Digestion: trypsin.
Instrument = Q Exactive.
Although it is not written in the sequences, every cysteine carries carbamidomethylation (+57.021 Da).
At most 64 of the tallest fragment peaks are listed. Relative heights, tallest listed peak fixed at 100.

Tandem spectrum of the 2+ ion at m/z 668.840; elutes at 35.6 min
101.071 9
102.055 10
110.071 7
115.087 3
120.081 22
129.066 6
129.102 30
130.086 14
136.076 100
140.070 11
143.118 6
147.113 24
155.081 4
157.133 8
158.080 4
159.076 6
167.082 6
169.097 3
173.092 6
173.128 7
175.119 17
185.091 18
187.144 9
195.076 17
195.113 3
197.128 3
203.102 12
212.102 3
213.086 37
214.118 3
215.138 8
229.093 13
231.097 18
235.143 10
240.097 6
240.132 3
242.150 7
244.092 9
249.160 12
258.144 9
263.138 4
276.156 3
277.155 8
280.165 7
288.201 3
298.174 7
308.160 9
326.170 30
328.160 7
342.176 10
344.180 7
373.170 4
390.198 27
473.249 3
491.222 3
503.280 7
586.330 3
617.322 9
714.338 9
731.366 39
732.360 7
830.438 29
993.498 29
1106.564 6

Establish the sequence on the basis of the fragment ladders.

The precursor is at m/z 668.840, its charge is 2+, and its neutral mass is 1335.665 Da.

y series (read from the C-terminus; start 19.018, water plus a proton):
y1 147.113: +128.095 = K
y2 276.156: +129.043 = E
y3 390.198: +114.042 = N
y4 503.280: +113.082 = L/I
y5 617.322: +114.042 = N
y6 731.366: +114.044 = N
y7 830.438: +99.072 = V
y8 993.498: +163.060 = Y
Last y ion to MH+: 343.17 = unidentified residues

Series: b; read from: N-terminus; start: a proton (1.007):
b2 231.097: +230.090 = a mass that would fit E + T, or M + V
b3 344.180: +113.083 = L/I

Reading, N- to C-terminus: (230.090 Da)LYVNNLNEK (unresolved stretches are given as masses). L stands for leucine or isoleucine, which have the same mass.

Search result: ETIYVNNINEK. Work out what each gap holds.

ET accounts for the 230.090 gap (calc. 230.090).
The whole peptide comes to 1335.667 Da, against 1335.665 measured.

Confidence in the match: very strong, 99%
Identified fragments:
  102.055 a1
  129.102 y1-H2O
  130.086 y1-NH3
  136.076 immonium Y
  147.113 y1
  187.144 int(TI-CO)
  197.128 int(TI-H2O)
  203.102 a2
  213.086 b2-H2O
  214.118 int(VN)
  215.138 int(TI)
  229.093 int(NN)
  231.097 b2
  235.143 int(YV-CO)
  244.092 int(NE)
  249.160 int(IY-CO)
  258.144 y2-H2O
  263.138 int(YV)
  276.156 y2
  277.155 int(IY)
  326.170 b3-H2O
  328.160 int(VNN)
  342.176 int(NNI)
  344.180 b3
  373.170 y3-NH3
  390.198 y3
  491.222 int(YVNN)
  503.280 y4
  617.322 y5
  714.338 y6-NH3
  731.366 y6
  830.438 y7
  993.498 y8